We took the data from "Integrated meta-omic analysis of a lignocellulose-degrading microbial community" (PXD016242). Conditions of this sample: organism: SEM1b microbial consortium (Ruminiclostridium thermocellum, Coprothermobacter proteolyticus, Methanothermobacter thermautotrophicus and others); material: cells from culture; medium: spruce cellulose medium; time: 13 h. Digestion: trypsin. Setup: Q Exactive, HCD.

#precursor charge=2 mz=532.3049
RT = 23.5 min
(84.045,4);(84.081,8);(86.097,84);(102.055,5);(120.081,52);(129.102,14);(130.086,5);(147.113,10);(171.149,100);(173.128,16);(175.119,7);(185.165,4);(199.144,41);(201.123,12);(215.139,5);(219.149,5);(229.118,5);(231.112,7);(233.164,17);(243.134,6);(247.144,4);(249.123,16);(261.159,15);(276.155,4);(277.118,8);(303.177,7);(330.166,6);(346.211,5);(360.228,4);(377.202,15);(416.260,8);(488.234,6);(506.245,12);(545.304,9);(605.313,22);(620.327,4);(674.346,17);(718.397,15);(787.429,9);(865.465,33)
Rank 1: VVFLVETEK, probability 0.99
Molecular formula: C50H82N10O15 | Monoisotopic mass: 1062.5961 Da | Error: -0.8 ppm | Intensity explained: 80% | Bonds covered: 7 of 8 | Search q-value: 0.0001 | Protein match: Transcriptional regulator, CdaR (Cthe_1861, A3DGK3) | Protein positions: 143-151
Peak assignments:
- y1, 147.113
- y2, 276.155
- y3, 377.202
- y4, 506.245
- y5, 605.313
- y6, 718.397
- y7, 865.465
- b2, 199.144
- b3, 346.211
- y1-18, 129.102
- y1-17, 130.086
- y4-18, 488.234
- a2, 171.149
- internal-VE-28, 201.123
- internal-VF-28, 219.149
- internal-VE, 229.118
- internal-FL-28, 233.164
- internal-VF, 247.144
- internal-FL, 261.159
- internal-VET, 330.166
- internal-VFL, 360.228
- Imm-E-18, 84.045
- Imm-K-17, 84.081
- Imm-L/I, 86.097
- Imm-E, 102.055
- Imm-F, 120.081